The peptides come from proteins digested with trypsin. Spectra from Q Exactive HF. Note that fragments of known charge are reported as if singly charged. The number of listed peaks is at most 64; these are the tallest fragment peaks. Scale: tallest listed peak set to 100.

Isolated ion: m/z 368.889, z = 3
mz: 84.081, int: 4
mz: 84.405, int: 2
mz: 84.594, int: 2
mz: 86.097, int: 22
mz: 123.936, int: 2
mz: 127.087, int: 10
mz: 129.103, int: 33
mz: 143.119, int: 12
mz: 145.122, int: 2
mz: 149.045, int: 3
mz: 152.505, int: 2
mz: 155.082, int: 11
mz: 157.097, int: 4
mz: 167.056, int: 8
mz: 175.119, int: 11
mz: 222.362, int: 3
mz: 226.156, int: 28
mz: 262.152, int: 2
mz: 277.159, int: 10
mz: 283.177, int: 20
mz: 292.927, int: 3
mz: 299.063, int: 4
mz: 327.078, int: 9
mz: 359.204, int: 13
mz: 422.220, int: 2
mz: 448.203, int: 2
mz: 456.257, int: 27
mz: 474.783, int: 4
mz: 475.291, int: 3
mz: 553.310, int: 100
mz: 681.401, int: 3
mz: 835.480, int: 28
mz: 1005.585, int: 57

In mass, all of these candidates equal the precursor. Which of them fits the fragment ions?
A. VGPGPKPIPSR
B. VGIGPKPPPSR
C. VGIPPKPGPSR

Candidate B, VGIGPKPPPSR. Count of matched b and y ions: 6 for A, 11 for B and 7 for C.

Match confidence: very strong
Peak identities: {"84.081": "imm K-NH3", "86.097": "imm L/I", "127.087": "internal-GP-CO", "129.103": "a2", "155.082": "internal-GP", "157.097": "b2", "175.119": "y1", "226.156": "internal-PK", "262.152": "y2", "277.159": "y5++", "283.177": "internal-GPK", "359.204": "y3", "456.257": "y4", "474.783": "y9++", "553.310": "y5", "681.401": "y6", "835.480": "y8", "1005.585": "y10"}